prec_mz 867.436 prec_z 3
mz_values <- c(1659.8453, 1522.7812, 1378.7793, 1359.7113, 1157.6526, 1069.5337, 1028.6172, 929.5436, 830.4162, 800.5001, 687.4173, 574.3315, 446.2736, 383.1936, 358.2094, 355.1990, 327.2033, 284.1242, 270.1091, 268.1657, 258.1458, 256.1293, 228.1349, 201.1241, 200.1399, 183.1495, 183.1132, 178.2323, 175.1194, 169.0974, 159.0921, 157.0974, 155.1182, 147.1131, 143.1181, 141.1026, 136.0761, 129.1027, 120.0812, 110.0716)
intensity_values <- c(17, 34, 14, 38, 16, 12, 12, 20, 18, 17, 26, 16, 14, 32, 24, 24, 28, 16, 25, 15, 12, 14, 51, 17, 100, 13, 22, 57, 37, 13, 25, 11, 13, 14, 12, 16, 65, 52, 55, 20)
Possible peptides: {"NLVWN[+0.9840]AGALHYSDEVEIIQGLTR selected as M+1": 0.30}
Observed mass: 2599.286 Da (M+1 peak)
Peak annotations: {"a2": 200.1399, "imm. Y": 136.0761, "b2": 228.1349, "y12": 1359.7113, "y1": 175.1194, "y13": 1522.7812, "b3": 327.2033, "y6": 687.4173, "imm. W": 159.0921, "y8": 929.5436, "imm. H": 110.0716, "y14(2+)": 830.4162, "y14": 1659.8453, "y7": 800.5001, "y10": 1157.6526, "y5": 574.3315, "y4": 446.2736, "y9": 1028.6172}

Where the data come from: The biological material was derived from Homo sapiens. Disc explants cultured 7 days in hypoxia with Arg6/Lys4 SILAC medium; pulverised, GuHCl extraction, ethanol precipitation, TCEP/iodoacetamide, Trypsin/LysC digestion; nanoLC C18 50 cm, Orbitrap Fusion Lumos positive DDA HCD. Recorded for this sample: material: nucleus pulposus; treatment: ex vivo explant culture with heavy arginine and lysine in hypoxia (1% oxygen); time: 7 days; medium: arginine- and lysine-free alpha-MEM with 10% dialysed FBS, Arg6 and Lys4. Proteolysis was carried out with trypsin. Instrument and fragmentation method: Orbitrap Fusion Lumos, HCD.